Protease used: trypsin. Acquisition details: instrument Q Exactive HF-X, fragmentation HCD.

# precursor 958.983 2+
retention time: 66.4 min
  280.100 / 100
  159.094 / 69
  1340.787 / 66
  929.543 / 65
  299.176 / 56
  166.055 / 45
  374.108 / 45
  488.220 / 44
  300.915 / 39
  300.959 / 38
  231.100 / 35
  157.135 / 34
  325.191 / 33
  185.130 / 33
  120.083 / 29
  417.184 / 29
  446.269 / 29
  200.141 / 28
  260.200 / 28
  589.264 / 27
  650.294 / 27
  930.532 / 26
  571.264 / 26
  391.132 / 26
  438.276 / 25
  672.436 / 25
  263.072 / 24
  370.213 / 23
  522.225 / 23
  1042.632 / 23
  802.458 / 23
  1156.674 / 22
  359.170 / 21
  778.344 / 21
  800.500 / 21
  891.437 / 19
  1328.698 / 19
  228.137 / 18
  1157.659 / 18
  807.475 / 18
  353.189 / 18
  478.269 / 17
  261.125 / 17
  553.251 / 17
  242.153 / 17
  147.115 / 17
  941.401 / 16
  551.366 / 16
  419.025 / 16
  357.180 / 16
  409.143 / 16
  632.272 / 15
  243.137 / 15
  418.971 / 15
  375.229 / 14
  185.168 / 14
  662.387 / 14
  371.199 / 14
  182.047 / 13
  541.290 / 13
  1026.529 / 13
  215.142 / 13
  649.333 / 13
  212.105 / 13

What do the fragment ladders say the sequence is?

With m/z 958.983 and charge 2+, the precursor has a neutral mass of 1915.951 Da.

y series, read from the C-terminus, starting from water plus a proton (19.018):
y1 166.055: +147.037 = M(+15.99)
y2 280.100: +114.045 = N
y3 409.143: +129.043 = E
y4 522.225: +113.082 = L/I
y5 650.294: +128.069 = Q
y6 778.344: +128.050 = Q
y7 891.437: +113.093 = L/I
y? 1328.698: +437.261 = an unassigned stretch
From the last y ion up to MH+: 588.26 = an unassigned stretch

b ladder (N-terminus first), start = proton (1.007):
b2 231.100: +230.093 = a gap (could be E + T, or M + V, in either order)
b3 417.184: +186.084 = W
b4 488.220: +71.036 = A
b5 589.264: +101.044 = T
b? 1026.529: +437.265 = an unassigned stretch

That gives <230.093>WAT<437.265>LQQLENM[+15.9949]; these steps do not settle the rest. Mass does not tell L from I, so L stands for either.

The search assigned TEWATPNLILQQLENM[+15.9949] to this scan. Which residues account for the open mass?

230.093 = TE (calculated 230.090)
437.265 = PNLI (calculated 437.264)
Calculated mass 1915.935 Da; observed 1915.951 Da.

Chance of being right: 90%
Identified fragments: immonium W = 159.09, y1 = 166.06, b2 = 231.10, y2-NH3 = 263.07, y2 = 280.10, internal PNL = 325.19, internal LEN = 357.18, internal LQQ = 370.21, internal QLE = 371.20, y3-H2O = 391.13, y3 = 409.14, b3 = 417.18, internal PNLI = 438.28, b4 = 488.22, y4 = 522.23, b5-H2O = 571.26, b5 = 589.26, y5-H2O = 632.27, y5 = 650.29, y6 = 778.34, y7 = 891.44, b9 = 1026.53, y11 = 1328.70